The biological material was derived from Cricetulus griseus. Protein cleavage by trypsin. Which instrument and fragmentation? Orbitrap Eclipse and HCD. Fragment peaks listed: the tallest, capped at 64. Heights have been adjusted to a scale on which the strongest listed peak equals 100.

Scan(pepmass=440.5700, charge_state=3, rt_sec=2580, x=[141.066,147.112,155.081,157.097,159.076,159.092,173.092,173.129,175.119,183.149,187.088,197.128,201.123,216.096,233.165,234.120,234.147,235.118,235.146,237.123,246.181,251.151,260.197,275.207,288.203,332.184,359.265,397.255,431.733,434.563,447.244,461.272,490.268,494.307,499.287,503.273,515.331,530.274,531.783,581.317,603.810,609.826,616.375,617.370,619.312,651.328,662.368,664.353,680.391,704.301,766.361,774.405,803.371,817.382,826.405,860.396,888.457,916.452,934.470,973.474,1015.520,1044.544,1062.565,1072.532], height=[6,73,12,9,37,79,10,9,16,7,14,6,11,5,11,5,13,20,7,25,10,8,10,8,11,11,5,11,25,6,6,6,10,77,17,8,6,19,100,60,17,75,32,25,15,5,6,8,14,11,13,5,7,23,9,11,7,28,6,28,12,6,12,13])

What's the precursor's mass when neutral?
1318.688 Da, which is the difference m/z − 1.00728 multiplied by 3.

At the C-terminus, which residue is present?
That is lysine (K).

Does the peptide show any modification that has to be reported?
No reportable modification.

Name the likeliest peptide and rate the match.
* TGVGMTREELVK - near certain, 99%

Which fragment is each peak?
147.112 (y1+) | 246.181 (y2+) | 359.265 (y3+) | 503.273 (y8++) | 1062.565 (y9+) | 531.783 (y9++) | 581.317 (y10++) | 609.826 (y11++) | 159.076 (b2+) | 1044.544 (y9-H2O+) | 141.066 (b2-H2O+) | 434.563 (precursor-H2O+++)

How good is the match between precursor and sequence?
-2.5 ppm, based on a calculated m/z of 440.5711.

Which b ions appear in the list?
b2.

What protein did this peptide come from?
Endoplasmin (Hsp90b1, G3HQM6), residues 150 to 161.